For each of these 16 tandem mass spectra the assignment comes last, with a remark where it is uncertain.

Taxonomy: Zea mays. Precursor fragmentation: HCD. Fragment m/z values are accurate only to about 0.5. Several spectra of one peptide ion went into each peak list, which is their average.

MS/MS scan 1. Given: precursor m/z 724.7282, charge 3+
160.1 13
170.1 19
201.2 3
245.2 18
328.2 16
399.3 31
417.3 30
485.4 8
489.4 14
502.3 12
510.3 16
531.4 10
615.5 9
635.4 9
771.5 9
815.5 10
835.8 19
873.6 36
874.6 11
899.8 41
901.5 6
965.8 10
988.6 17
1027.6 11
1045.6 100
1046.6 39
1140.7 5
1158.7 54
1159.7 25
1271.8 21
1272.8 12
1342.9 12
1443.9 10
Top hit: GLWQPFTALLGDTPSVDVKK 90%
PTMs: none
Calculated monoisotopic mass: 2171.1627 Da
Bond coverage: 10 of 19
Marked peaks:
ion	m/z
y4++	245.2
b4+	485.4
y4+	489.4
y15+++	531.4
y16-H2O++	835.8
y8+	873.6
y8+ isotope	874.6
b17++ or y17-H2O++	899.8
b8+	901.5
y9+	988.6
y10-H2O+	1027.6
y10+	1045.6
y10+ isotope	1046.6
y11-H2O+	1140.7
y11+	1158.7
y11+ isotope	1159.7
y12+	1271.8
y12+ isotope	1272.8
y13+	1342.9
y14+	1443.9

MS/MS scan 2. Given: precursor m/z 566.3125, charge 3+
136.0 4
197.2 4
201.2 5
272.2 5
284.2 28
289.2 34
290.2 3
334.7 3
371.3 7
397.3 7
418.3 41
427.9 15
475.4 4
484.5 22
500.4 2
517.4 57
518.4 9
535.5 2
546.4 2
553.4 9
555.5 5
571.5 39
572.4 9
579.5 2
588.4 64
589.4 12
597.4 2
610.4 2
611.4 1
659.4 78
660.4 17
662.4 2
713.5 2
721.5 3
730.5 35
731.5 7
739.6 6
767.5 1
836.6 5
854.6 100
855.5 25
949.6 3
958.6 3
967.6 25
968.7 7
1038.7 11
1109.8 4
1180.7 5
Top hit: KLESLPADLAAAVEGGR 99%
PTMs: none
Calculated monoisotopic mass: 1695.9155 Da
Bond coverage: 11 of 16
Marked peaks:
ion	m/z
y3-NH3+	272.2
y3+	289.2
b6++	334.7
b3+	371.3
y4+	418.3
b8++	427.9
b9-H2O++	475.4
b9++	484.5
y5+	517.4
y5+ isotope	518.4
b11-H2O++	546.4
b5-H2O+	553.4
b5+	571.5
b5+ isotope	572.4
y6+	588.4
y6+ isotope	589.4
y7+	659.4
y7+ isotope	660.4
b7-H2O+	721.5
y8+	730.5
y8+ isotope	731.5
b7+	739.6
b8-H2O+	836.6
b8+	854.6
b8+ isotope	855.5
b9-H2O+	949.6
y10+	958.6
b9+	967.6
b9+ isotope	968.7
b10+	1038.7
b11+	1109.8
b12+	1180.7

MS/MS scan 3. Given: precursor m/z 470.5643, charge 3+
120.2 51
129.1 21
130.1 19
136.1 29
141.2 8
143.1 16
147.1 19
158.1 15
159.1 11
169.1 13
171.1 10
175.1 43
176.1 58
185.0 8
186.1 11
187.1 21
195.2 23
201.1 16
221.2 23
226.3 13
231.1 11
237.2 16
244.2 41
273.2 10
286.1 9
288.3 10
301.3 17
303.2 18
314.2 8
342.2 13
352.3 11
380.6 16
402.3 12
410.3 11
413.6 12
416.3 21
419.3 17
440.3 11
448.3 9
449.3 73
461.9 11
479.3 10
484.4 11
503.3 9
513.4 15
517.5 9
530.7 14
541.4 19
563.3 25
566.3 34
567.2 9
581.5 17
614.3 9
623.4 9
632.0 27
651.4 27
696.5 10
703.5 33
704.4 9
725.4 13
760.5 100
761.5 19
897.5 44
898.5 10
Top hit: FTTYHGHFMLR 99%
PTMs: none
Calculated monoisotopic mass: 1408.6710 Da
Bond coverage: 9 of 10
Marked peaks:
ion	m/z
immonium F	120.2
immonium Y	136.1
y1-NH3+	158.1
y1+	175.1
a2+	221.2
b2-H2O+	231.1
y2+	288.3
y5++	352.3
y3-NH3+	402.3
y3+	419.3
y7++	449.3
y4+	566.3
y4+ isotope	567.2
y9++	581.5
y10++	632.0
y5+	703.5
y5+ isotope	704.4
y6+	760.5
y6+ isotope	761.5
y7+	897.5
y7+ isotope	898.5

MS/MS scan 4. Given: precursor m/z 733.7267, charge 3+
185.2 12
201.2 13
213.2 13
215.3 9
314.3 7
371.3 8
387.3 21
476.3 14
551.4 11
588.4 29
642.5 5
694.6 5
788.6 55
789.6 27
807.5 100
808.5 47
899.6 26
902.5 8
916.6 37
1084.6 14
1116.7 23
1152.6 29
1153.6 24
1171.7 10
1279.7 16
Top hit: HAVLEQELYSIQSLLAQEK 90%
PTMs: none
Calculated monoisotopic mass: 2198.1583 Da
Bond coverage: 6 of 18
Marked peaks:
ion	m/z
y3-NH3+	387.3
y5+	588.4
b11++	642.5
y7+	788.6
y7+ isotope	789.6
b7+	807.5
b7+ isotope	808.5
y8-NH3+	899.6
b8-H2O+	902.5
y8+	916.6
y10+	1116.7
b10-H2O+	1152.6
b10-H2O+ isotope	1153.6
y11+	1279.7

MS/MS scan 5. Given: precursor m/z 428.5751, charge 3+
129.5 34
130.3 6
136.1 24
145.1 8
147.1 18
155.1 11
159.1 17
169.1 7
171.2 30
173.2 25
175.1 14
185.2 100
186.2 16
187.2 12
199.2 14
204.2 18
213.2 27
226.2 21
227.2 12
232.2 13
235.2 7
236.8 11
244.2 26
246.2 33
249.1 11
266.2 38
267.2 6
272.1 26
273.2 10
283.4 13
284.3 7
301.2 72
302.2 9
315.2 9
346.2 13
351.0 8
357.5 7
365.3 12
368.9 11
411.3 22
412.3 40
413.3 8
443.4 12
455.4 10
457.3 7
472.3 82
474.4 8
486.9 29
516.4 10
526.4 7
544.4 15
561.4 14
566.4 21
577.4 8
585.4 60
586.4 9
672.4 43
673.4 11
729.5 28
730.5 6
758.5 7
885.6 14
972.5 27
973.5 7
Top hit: IVVSGVYHQPGK 99%
PTMs: none
Calculated monoisotopic mass: 1282.7034 Da
Bond coverage: 8 of 11
Marked peaks:
ion	m/z
immonium Y	136.1
y1+	147.1
a2+	185.2
y2+	204.2
b2+	213.2
y6+++	244.2
y3+	301.2
b7-H2O++	351.0
y6++	365.3
y4-H2O+	411.3
y4-NH3+	412.3
y4-NH3+ isotope	413.3
y8++	443.4
y9++	486.9
y5+	566.4
y6+	729.5
y6+ isotope	730.5
y8+	885.6
y9+	972.5
y9+ isotope	973.5

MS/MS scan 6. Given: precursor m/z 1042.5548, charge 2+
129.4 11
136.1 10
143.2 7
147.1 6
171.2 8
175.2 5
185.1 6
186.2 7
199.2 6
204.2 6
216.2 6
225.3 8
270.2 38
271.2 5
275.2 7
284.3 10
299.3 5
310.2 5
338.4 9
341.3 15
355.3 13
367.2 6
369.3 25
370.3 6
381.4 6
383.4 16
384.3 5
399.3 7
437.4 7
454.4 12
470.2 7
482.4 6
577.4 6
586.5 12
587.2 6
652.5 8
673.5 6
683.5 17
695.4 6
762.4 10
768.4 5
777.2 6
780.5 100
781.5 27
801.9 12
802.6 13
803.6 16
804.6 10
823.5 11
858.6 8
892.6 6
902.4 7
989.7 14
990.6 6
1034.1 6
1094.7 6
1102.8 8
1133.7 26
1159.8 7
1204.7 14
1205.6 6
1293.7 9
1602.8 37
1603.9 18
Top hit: GLVVLPGEDAPQQPPPDVAGK 99%
PTMs: none
Calculated monoisotopic mass: 2083.0950 Da
Bond coverage: 12 of 20
Marked peaks:
ion	m/z
y1-H2O+ or y3-H2O++	129.4
a2+	143.2
y1+	147.1
b2+	171.2
y2-H2O+	186.2
y2+	204.2
b3+	270.2
y3+	275.2
a4+	341.3
b4+	369.3
b4+ isotope	370.3
a5+	454.4
b5+	482.4
y6+	586.5
y7+	683.5
y8-H2O+	762.4
y8+	780.5
y8+ isotope	781.5
y16++	801.9
y17++	858.6
y11+	1133.7
b12-NH3+	1159.8
y12+	1204.7
y12+ isotope	1205.6
y16+	1602.8
y16+ isotope	1603.9

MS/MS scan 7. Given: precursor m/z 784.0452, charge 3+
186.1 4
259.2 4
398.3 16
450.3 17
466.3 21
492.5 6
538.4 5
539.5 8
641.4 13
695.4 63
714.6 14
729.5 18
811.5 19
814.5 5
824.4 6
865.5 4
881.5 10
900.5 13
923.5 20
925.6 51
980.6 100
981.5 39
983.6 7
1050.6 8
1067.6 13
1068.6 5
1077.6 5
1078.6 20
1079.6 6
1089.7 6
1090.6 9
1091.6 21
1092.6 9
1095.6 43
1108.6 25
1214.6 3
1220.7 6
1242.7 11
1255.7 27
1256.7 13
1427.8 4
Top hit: HFIENSNGPVFQGLDASAGSFR 90%
PTMs: none
Calculated monoisotopic mass: 2349.1138 Da
Bond coverage: 9 of 21
Marked peaks:
ion	m/z
b3+	398.3
b8++	450.3
y4+	466.3
b5+	641.4
y7+	695.4
b13++	714.6
a7+	814.5
b7-H2O+	824.4
b8-H2O+	881.5
y9+	923.5
y10+	980.6
y10+ isotope	981.5
a10+	1067.6
b10-H2O+	1077.6
b10-NH3+	1078.6
y11-H2O+	1090.6
y11-NH3+	1091.6
y11-NH3+ isotope	1092.6
b10+	1095.6
y11+	1108.6
a11+	1214.6
b11+	1242.7
y12+	1255.7
y12+ isotope	1256.7
b13+	1427.8

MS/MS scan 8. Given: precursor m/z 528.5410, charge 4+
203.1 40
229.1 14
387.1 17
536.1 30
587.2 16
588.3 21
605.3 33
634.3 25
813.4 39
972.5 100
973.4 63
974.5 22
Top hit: FKTEVYDKKPELFEPLK 90%
PTMs: none
Calculated monoisotopic mass: 2110.1350 Da
Bond coverage: 4 of 16
Marked peaks:
ion	m/z
y13+++	536.1
b5-H2O+	587.2
b5-NH3+	588.3
b5+	605.3
b13++	813.4
y8+	972.5
y8+ isotope	973.4

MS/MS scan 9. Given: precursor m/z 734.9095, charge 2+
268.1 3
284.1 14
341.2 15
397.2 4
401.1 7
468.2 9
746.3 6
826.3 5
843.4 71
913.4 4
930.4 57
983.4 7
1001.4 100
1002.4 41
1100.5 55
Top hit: IAALVASPGNAELSR 90%
PTMs: none
Calculated monoisotopic mass: 1467.8045 Da
Bond coverage: 5 of 14
Marked peaks:
ion	m/z
a4+	341.2
b5+	468.2
y7+	746.3
y8-NH3+	826.3
y8+	843.4
y9-NH3+	913.4
y9+	930.4
y10-H2O+	983.4
y10+	1001.4
y10+ isotope	1002.4
y11+	1100.5

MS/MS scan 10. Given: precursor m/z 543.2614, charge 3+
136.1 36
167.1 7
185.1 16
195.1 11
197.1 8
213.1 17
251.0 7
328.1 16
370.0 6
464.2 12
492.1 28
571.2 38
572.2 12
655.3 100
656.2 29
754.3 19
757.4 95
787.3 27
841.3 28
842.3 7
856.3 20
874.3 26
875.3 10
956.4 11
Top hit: KELAETDSVYDTEK 90%
PTMs: none
Calculated monoisotopic mass: 1626.7625 Da
Bond coverage: 6 of 13
Marked peaks:
ion	m/z
immonium Y	136.1
y5++	328.1
y4+	492.1
b5+	571.2
b5+ isotope	572.2
y5+	655.3
y5+ isotope	656.2
y6+	754.3
b7+	787.3
y7+	841.3
y7+ isotope	842.3
b8-H2O+	856.3
b8+	874.3
b8+ isotope	875.3
y8+	956.4

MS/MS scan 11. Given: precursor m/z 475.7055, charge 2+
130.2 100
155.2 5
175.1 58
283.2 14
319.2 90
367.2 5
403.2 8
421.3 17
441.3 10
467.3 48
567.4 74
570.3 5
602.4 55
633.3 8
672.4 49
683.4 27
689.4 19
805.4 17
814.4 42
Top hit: HMDTFGDK 90%
PTMs: none
Calculated monoisotopic mass: 949.3964 Da
Bond coverage: 3 of 7
Protein: Adenylosuccinate synthetase, chloroplastic (PURA, O24578)
Species: Zea mays
Marked peaks:
ion	m/z
y3+	319.2
b3-NH3+	367.2
y5+	567.4
b6+	689.4

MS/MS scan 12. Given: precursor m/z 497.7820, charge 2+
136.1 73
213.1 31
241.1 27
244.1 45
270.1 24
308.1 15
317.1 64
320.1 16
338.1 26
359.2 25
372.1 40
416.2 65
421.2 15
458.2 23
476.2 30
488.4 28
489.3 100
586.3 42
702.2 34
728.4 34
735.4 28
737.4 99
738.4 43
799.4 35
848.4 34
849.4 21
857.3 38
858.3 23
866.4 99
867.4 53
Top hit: KETGYVGLK 99%
PTMs: none
Calculated monoisotopic mass: 993.5495 Da
Bond coverage: 6 of 8
Marked peaks:
ion	m/z
immonium Y	136.1
b2-NH3+	241.1
y3+	317.1
b3+	359.2
y4+ or b4+	416.2
b7+	735.4
y7+	737.4
y7+ isotope	738.4
b8+	848.4
y8+	866.4
y8+ isotope	867.4

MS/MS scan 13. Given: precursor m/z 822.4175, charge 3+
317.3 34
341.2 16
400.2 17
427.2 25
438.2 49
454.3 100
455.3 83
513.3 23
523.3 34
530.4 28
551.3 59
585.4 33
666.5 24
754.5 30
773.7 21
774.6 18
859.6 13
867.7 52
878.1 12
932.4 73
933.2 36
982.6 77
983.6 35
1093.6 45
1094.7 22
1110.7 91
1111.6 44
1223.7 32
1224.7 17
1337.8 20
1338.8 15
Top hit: GDANNIQIGSGTNIQDNSLVHVAK 90%
PTMs: none
Calculated monoisotopic mass: 2464.2306 Da
Bond coverage: 9 of 23
Marked peaks:
ion	m/z
y3+	317.3
b4-NH3+	341.2
y4+	454.3
b6+	585.4
y6+	666.5
y8+	867.7
y9+	982.6
y9+ isotope	983.6
y10-NH3+	1093.6
y10-NH3+ isotope	1094.7
y10+	1110.7
y11+	1223.7
y11+ isotope	1224.7
y12+	1337.8
y12+ isotope	1338.8

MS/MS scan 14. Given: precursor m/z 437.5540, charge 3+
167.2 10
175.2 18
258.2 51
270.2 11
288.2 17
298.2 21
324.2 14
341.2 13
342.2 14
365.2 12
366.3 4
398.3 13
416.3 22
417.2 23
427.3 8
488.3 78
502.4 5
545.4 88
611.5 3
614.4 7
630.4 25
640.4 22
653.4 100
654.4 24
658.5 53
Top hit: KTEGELFETEK 90%
PTMs: none
Calculated monoisotopic mass: 1309.6402 Da
Bond coverage: 3 of 10
Marked peaks:
ion	m/z
y2-H2O+	258.2
b3-H2O+	341.2
b3-NH3+	342.2
b4-H2O+	398.3
b4+	416.3
y4-H2O+	488.3
b5+	545.4
b6-H2O+	640.4
y5+	653.4
y5+ isotope	654.4
b6+	658.5

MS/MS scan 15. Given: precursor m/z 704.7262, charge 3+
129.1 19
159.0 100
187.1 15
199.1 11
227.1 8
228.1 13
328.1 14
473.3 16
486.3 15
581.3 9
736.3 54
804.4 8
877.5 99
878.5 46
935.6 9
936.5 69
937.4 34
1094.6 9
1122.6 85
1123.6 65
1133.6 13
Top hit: FPVGILPPDWLAAGAVYLGR 60%
Marked peaks:
ion	m/z
immonium W	159.0
b2-H2O+	227.1
y3-NH3+	328.1
a5+	486.3
b8-NH3+	804.4
y9+	877.5
y9+ isotope	878.5
b9+	936.5
b9+ isotope	937.4
b10+	1122.6
b10+ isotope	1123.6

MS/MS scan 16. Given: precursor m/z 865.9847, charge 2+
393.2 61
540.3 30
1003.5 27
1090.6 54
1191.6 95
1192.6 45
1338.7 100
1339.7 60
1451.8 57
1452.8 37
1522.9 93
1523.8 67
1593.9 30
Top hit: HAALFTSTVMSLLLAR 90%
PTMs: none
Calculated monoisotopic mass: 1729.9549 Da
Bond coverage: 7 of 15
Protein: Thiamine thiazole synthase 1, chloroplastic (THI1-1, Q41738)
Species: Zea mays
Marked peaks:
ion	m/z
b4+	393.2
b5+	540.3
y9+	1003.5
y10+	1090.6
y11+	1191.6
y11+ isotope	1192.6
y12+	1338.7
y12+ isotope	1339.7
y13+	1451.8
y13+ isotope	1452.8
y14+	1522.9
y14+ isotope	1523.8
y15+	1593.9